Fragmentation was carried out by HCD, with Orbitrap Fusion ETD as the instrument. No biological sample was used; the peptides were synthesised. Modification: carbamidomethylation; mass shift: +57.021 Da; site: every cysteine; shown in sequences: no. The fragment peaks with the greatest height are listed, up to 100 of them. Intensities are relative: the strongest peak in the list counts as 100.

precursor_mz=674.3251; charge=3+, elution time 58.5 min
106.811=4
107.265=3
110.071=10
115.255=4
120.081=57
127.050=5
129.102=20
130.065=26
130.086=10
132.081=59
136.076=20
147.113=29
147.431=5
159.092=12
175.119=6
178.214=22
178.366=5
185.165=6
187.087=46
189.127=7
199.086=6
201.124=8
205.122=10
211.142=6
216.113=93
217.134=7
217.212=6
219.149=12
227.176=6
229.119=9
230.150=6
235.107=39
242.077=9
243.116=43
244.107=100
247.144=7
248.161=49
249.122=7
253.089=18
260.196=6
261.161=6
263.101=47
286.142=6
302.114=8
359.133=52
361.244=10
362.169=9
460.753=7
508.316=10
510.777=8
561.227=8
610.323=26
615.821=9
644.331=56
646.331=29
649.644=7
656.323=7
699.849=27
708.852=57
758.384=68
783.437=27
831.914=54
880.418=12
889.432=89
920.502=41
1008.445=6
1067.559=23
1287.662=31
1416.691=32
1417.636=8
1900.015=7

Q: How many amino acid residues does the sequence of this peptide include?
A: It has 16 residues.

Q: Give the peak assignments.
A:
- b2, 244.107
- a2, 216.113
- y14(2+), 889.432
- y12(2+), 758.384
- immonium F, 120.081
- y11(2+), 708.852
- y10(2+), 644.331
- y13(2+), 831.914
- b3, 359.133
- y2, 248.161
- internal DF, 263.101
- y7, 920.502
- internal DF-CO, 235.107
- y11, 1416.691
- y10, 1287.662
- y1, 147.113
- y6, 783.437
- y11-H2O(2+), 699.849
- y8, 1067.559
- y1-H2O, 129.102
- immonium Y, 136.076
- internal FV-CO, 219.149
- immonium W, 159.092
- y14-H2O(2+), 880.418
- y3, 361.244
- y1-NH3, 130.086
- immonium H, 110.071
- y4, 508.316
- y9(2+), 615.821
- internal VE, 229.119
- internal DFV, 362.169
- internal VE-CO, 201.124
- internal WD, 302.114
- y7(2+), 460.753
- internal FV, 247.144
- y2-H2O, 230.150
- internal VEG, 286.142
- internal FL, 261.161

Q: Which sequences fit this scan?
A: GWDFVEGYFHQFFLTK
Confidence: near certain, 99%
Lower-ranked matches: -

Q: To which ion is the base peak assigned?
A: mz=244.107; ion=b2; description=the first 2 residues (GW), charge 1+

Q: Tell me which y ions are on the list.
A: y1, y2, y3, y4, y6, y7, y8, y9, y10, y11, y12, y13 and y14.

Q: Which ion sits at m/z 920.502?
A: The peak at m/z 920.502 is the ion y7, which here means the last 7 residues (HQFFLTK), charge 1+.